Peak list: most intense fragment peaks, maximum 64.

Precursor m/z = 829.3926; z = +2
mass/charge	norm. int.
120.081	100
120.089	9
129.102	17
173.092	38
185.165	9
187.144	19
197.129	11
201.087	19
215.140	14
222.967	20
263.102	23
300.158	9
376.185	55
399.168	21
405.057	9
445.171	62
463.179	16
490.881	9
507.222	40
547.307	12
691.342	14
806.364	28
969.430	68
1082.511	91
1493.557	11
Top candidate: EAFDILYDAIMNDK (very high)
PTMs: none
Elemental formula: C74H112N16O25S
Precursor error: +0.1 ppm
Bond coverage: 8 of 13
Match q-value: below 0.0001
Source protein: Putative iron-containing alcohol dehydrogenase (NVIE_027580, A0A060HPH1)
Location: 185-198
Organism: Nitrososphaera viennensis
Order not shown by the fragments: E1-A2, F3-D4, A9-I10, N12-K14
Labelled peaks:
ion	m/z
y3	376.19
y4	507.22
y6	691.34
y7	806.36
y8	969.43
y9	1082.51
b2	201.09
b4	463.18
y1-18	129.10
b4-18	445.17
a2	173.09
int(FD)	263.10
imm F	120.08

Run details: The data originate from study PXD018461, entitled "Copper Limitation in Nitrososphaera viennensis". Sample: Nitrososphaera viennensis EN76. Sample details: strain: EN76; material: cells; treatment: copper limitation (TETA chelator); time: 13 days; extract: TRIzol protein extract. Cleavage enzyme: trypsin. The instrument used was Q Exactive Plus. Where isotope peaks gave a fragment's charge, it was converted to its singly charged m/z.